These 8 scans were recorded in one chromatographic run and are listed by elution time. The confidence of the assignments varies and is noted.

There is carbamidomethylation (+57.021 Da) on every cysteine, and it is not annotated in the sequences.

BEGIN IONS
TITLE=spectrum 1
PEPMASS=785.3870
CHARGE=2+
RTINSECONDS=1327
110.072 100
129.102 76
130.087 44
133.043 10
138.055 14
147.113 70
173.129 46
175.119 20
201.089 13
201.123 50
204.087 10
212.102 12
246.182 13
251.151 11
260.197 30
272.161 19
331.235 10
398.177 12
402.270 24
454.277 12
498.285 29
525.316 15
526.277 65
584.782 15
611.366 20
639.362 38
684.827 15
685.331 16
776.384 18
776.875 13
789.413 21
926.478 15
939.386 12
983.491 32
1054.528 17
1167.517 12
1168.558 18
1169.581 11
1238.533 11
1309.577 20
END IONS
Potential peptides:
1. SLAENAGHNASDAALK with an M+1 precursor | near certain
Cleavages seen: 11 of 15; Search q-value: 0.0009; From protein: T-complex protein 1, zeta subunit (M513_00736, A0A085N6P5); Stretches of unproven order: S1-L2, N9-D12
Fragment ions: imm. H (110.072) | y(1)-H2O (129.102) | y(1)-NH3 (130.087) | y(1) (147.113) | a(2) (173.129) | AE internal (201.089) | b(2) (201.123) | y(2) (260.197) | b(3) (272.161) | y(3) (331.235) | y(4) (402.270) | y(12) 2+ (584.782) | y(14) 2+ (684.827) | y(14) 2+ 13C (685.331) | precursor-NH3 2+ (776.384) | y(8) (789.413) | y(9) (926.478) | y(10) (983.491) | y(11) (1054.528) | b(12) (1167.517) | y(12) (1168.558) | b(13) (1238.533) | b(14) (1309.577)

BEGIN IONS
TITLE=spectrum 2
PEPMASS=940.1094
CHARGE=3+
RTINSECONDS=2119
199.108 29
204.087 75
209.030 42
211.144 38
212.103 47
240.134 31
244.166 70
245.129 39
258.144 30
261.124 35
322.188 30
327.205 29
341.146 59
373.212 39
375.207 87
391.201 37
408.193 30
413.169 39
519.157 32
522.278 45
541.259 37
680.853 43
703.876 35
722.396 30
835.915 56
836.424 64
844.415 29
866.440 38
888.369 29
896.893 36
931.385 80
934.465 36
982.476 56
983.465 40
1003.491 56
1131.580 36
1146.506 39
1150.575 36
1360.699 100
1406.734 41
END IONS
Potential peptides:
1. YPFVM[+15.9949]CNFAPPDMVGHTGVYEAAVK with an M+2 precursor | toss-up
Fragment ions: b(2) (261.124) | b(3) (408.193) | y(16) 2+ (835.915) | y(16) 2+ 13C (836.424) | b(16)-H2O 2+ (931.385) | y(11) (1131.580) | y(21)-H2O 2+ (1146.506)

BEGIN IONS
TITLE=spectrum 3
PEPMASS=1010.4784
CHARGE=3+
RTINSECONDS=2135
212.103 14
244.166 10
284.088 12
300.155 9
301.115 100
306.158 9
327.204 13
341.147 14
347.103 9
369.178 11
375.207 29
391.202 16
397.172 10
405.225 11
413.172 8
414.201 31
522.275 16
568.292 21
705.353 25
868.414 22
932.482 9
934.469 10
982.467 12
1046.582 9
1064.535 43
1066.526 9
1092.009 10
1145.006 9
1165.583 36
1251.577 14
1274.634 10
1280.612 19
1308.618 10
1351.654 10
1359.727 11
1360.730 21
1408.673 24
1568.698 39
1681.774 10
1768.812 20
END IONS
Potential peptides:
1. NGEIIGYVASQQSICGADTPVYHYVMR with an M+1 precursor | very likely
Cleavages seen: 17 of 26; From protein: SCP domain-containing protein (M513_12787, A0A085NHY1); Stretches of unproven order: N1-E3, G6-V8, A9-Q12, P20-V21, M26-R27
Fragment ions: b(3)-NH3 (284.088) | GEI internal (300.155) | b(3) (301.115) | y(2) (306.158) | b(4)-NH3 (397.172) | y(3) (405.225) | b(4) (414.201) | y(4) (568.292) | y(5) (705.353) | y(6) (868.414) | y(8) (1064.535) | y(19) 2+ (1092.009) | y(9) (1165.583) | y(22) 2+ (1251.577) | y(10) (1280.612) | y(11) (1351.654) | y(12) (1408.673) | y(13) (1568.698) | y(14) (1681.774) | y(15) (1768.812)

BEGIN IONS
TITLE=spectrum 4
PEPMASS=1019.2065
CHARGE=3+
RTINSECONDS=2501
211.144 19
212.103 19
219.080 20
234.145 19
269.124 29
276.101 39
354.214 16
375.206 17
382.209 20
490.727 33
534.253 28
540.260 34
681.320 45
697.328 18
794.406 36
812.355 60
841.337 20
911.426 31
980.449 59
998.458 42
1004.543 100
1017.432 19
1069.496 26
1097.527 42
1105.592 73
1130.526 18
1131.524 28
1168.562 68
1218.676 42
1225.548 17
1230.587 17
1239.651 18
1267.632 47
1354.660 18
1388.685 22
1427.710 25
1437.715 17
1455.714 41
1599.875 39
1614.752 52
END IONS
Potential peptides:
1. RYDYVDVSVAVSTPNGLITPIIFNADSK with an M+1 precursor | very likely
Cleavages seen: 16 of 27; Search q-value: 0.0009; Stretches of unproven order: R1-V5, P14-L17, P20-I21, N24-D26, S27-K28
Fragment ions: PI internal (211.144) | PN internal (212.103) | y(2) (234.145) | PNG internal (269.124) | IFN internal (375.206) | PNGL internal (382.209) | b(8)-H2O 2+ (490.727) | y(5) (534.253) | b(9)-H2O 2+ (540.260) | y(6) (681.320) | b(5) (697.328) | y(7) (794.406) | b(6) (812.355) | b(7) (911.426) | b(8)-H2O (980.449) | b(8) (998.458) | y(9) (1004.543) | b(9) (1097.527) | y(10) (1105.592) | b(10) (1168.562) | y(11) (1218.676) | b(11) (1267.632) | b(12) (1354.660) | a(13) (1427.710) | b(13)-H2O (1437.715) | b(13) (1455.714) | y(15) (1599.875)

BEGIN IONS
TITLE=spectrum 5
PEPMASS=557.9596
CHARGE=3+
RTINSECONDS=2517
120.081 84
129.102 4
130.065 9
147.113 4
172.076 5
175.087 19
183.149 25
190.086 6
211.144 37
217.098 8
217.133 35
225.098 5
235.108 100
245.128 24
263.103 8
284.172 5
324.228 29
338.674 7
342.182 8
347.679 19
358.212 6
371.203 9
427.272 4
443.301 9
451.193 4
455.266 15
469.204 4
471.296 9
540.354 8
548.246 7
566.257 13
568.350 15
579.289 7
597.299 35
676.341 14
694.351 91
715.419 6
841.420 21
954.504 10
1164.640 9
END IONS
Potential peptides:
1. DFPFPLLFPPESHK with an M+1 precursor | near certain
Cleavages seen: 9 of 13; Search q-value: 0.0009; Stretches of unproven order: D1-F2, P3-F4, P5-L6, P10-E11
Fragment ions: imm. F (120.081) | y(1)-H2O (129.102) | y(1) (147.113) | PL-CO internal (183.149) | PL internal (211.144) | FP-CO internal (217.133) | SH internal (225.098) | a(2) (235.108) | FP internal (245.128) | b(2) (263.103) | y(2) (284.172) | PLL internal (324.228) | y(6)-H2O 2+ (338.674) | PFP internal (342.182) | y(6) 2+ (347.679) | FPL internal (358.212) | y(3) (371.203) | PESH internal (451.193) | PFPL internal (455.266) | FPLL internal (471.296) | PPESH internal (548.246) | PFPLL internal (568.350) | y(5)-H2O (579.289) | y(5) (597.299) | y(6)-H2O (676.341) | y(6) (694.351) | PFPLLF internal (715.419) | y(7) (841.420) | y(8) (954.504) | y(10) (1164.640)

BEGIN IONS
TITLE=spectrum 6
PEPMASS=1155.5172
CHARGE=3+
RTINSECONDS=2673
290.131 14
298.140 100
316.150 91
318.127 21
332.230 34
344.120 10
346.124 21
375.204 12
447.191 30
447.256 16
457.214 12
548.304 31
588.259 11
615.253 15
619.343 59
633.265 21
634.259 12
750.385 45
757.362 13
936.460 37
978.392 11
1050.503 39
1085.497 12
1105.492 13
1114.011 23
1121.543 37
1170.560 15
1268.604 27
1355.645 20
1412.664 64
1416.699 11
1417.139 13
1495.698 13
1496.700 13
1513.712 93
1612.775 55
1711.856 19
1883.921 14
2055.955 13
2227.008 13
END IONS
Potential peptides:
1. DSIMWSEEFLGNGN[+0.9840]GDVVTGSFANWMATDGKK | toss-up
2. DSIMWSEEFLGN[+0.9840]GNGDVVTGSFANWMATDGKK | long shot
From protein: Tyrosinase copper-binding domain-containing protein (M513_03173, A0A085N949)
Fragment ions for the leading candidate: MW-CO internal (290.131) | b(3)-H2O (298.140) | b(3) (316.150) | MW internal (318.127) | y(3) (332.230) | GNGN[+0.9840] internal (344.120) | SEE internal (346.124) | b(4) (447.191) | y(4) (447.256) | y(5) (548.304) | b(5)-H2O (615.253) | y(6) (619.343) | b(5) (633.265) | y(7) (750.385) | y(14) 2+ (757.362) | y(8) (936.460) | b(8) (978.392) | y(9) (1050.503) | y(21) 2+ (1085.497) | y(22)-NH3 2+ (1105.492) | y(22) 2+ (1114.011) | y(10) (1121.543) | y(23) 2+ (1170.560) | y(11) (1268.604) | y(12) (1355.645) | y(13) (1412.664) | y(14)-H2O (1495.698) | y(14)-NH3 (1496.700) | y(14) (1513.712) | y(15) (1612.775) | y(16) (1711.856) | y(18) (1883.921) | y(20) (2055.955) | y(22) (2227.008)

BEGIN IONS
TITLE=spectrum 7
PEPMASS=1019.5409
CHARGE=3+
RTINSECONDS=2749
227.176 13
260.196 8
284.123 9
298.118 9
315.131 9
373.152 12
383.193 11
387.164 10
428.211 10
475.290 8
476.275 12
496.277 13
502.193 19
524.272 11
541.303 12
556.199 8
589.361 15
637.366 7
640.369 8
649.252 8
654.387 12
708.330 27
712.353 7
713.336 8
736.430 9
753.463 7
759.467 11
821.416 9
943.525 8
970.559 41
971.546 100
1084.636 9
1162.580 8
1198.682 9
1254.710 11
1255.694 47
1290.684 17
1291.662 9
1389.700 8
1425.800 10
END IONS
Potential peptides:
1. LIAENLVEDGSTLQM[+15.9949]GIGNIPDAVLSQ[+0.9840]LK with an M+1 precursor | very likely
Cleavages seen: 13 of 28; From protein: Uncharacterized protein (M513_01126, A0A085MKZ7); Stretches of unproven order: A3-N5, E8-M15, G16-I17, P21-D22, A23-V24, S26-Q27, L28-K29
Fragment ions: b(2) (227.176) | y(2) (260.196) | AEN internal (315.131) | PDAV internal (383.193) | y(4) (476.275) | PDAVL internal (496.277) | b(5)-NH3 (524.272) | b(5) (541.303) | y(5) (589.361) | b(6)-NH3 (637.366) | b(6) (654.387) | b(7)-NH3 (736.430) | b(7) (753.463) | y(7) (759.467) | y(9) (971.546) | y(10) (1084.636) | y(11) (1198.682) | y(12) (1255.694) | y(14) (1425.800)

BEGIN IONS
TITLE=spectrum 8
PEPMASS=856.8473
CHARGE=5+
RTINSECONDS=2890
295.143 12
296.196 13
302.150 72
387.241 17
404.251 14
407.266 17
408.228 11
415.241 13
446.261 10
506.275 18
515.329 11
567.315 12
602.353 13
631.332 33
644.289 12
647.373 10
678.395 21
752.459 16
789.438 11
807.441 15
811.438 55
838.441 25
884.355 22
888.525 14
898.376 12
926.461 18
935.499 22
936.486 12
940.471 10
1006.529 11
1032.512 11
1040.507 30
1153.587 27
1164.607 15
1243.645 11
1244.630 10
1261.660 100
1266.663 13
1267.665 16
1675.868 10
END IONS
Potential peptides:
1. LSLYVALAGVQPSWCLPVVLDVGTENETLLNDPFYTGVK with an M+2 precursor | toss-up
2. LSLYVALAGVQPSWCLPVVLDVGTEN[+0.9840]ETLLNDPFYTGVK with an M+1 precursor | long shot
Fragment ions for the leading candidate: b(3)-H2O (296.196) | y(4) (404.251) | y(5) (567.315) | PSWCL internal (644.289) | b(6) (647.373) | y(7) (811.438) | b(9) (888.525) | y(8) (926.461) | y(17)-H2O 2+ (940.471) | y(9) (1040.507) | y(10) (1153.587) | y(11) (1266.663) | y(11) 13C (1267.665)

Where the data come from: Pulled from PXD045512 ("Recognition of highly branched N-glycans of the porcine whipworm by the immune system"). The material is from Trichuris suis. Proteins were digested with trypsin. Tandem mass spectra were obtained on Q Exactive.